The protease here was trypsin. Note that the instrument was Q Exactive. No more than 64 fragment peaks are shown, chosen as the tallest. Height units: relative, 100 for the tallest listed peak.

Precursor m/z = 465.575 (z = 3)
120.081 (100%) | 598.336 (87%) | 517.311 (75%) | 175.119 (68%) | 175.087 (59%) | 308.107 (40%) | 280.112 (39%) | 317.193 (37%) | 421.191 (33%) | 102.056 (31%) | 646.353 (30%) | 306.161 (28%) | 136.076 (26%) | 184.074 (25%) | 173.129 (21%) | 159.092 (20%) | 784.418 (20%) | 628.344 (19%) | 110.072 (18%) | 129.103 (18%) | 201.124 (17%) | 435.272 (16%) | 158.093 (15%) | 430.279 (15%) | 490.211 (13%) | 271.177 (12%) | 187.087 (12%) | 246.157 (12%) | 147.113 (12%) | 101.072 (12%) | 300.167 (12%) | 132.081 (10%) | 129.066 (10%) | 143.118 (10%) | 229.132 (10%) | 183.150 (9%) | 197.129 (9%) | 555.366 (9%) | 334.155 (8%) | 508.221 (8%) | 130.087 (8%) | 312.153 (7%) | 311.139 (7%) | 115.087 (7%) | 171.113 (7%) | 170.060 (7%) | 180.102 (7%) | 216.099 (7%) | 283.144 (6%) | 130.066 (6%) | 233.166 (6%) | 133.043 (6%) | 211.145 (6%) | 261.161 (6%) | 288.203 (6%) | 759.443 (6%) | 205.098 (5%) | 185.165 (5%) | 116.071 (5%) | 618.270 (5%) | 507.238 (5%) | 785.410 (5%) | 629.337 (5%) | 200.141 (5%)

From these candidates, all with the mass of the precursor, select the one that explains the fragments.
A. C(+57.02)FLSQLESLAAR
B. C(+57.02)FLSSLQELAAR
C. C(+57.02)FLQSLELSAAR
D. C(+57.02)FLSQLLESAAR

Best fit: A
b and y ion matches: 10 for A, 7 for B, 8 for C and 8 for D.

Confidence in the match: 99%
Explained peaks: imm Q at 101.072, imm E at 102.056, imm F at 120.081, a1 at 133.043, y1-NH3 at 158.093, internal-LS-CO at 173.129, y1 at 175.119, internal-LS at 201.124, internal-SQ at 216.099, y2-NH3 at 229.132, internal-FL-CO at 233.166, y2 at 246.157, internal-FL at 261.161, a2 at 280.112, y3-NH3 at 300.167, b2 at 308.107, y3 at 317.193, b3 at 421.191, y4 at 430.279, b4-H2O at 490.211, b4 at 508.221, y5 at 517.311, b5-H2O at 618.270, y6-H2O at 628.344, y6 at 646.353, y7 at 759.443